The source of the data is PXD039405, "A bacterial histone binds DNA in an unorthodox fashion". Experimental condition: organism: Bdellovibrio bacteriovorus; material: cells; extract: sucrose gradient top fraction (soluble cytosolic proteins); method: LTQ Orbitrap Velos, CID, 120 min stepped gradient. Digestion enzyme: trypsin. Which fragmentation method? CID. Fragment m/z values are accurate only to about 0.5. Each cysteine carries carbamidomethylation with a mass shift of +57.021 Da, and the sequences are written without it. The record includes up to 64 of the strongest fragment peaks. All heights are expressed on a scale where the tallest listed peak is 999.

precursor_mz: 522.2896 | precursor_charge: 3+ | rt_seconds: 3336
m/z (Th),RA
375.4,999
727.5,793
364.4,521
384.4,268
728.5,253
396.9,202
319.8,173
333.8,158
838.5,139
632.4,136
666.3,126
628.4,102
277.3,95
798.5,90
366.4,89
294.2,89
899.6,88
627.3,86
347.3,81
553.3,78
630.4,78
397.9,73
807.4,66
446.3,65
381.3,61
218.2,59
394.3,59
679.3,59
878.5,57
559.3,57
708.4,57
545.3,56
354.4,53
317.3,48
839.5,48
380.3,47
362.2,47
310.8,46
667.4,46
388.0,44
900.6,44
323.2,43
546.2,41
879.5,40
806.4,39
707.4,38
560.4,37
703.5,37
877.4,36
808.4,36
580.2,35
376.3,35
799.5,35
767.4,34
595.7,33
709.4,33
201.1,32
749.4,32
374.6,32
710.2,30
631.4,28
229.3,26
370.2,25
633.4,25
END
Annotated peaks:
  375.4 y3 +VEK
  446.3 y4 +A
  559.3 y5 +I
  630.4 y6 +A
  727.5 y7 +P
  364.4 y7++
  798.5 y8 +A
  899.6 y9 +T
  381.3 b3 +RSH
  553.3 b5 +DG
  277.3 b5++
  666.3 b6 +L
  333.8 b6++
  767.4 b7 +T
  384.4 b7++
  838.5 b8 +A
  749.4 b7-H2O
  376.3 y3 isotope
  631.4 y6 isotope
  667.4 b6 isotope
  728.5 y7 isotope
  799.5 y8 isotope
  839.5 b8 isotope
  900.6 y9 isotope
Peptide matches:
#1 RSHDGLTAPAIAVEK [0.99]
Error: +6.4 ppm; Share of listed intensity explained: 64%; Organism: Bdellovibrio bacteriovorus; Observed mass: 1563.847 Da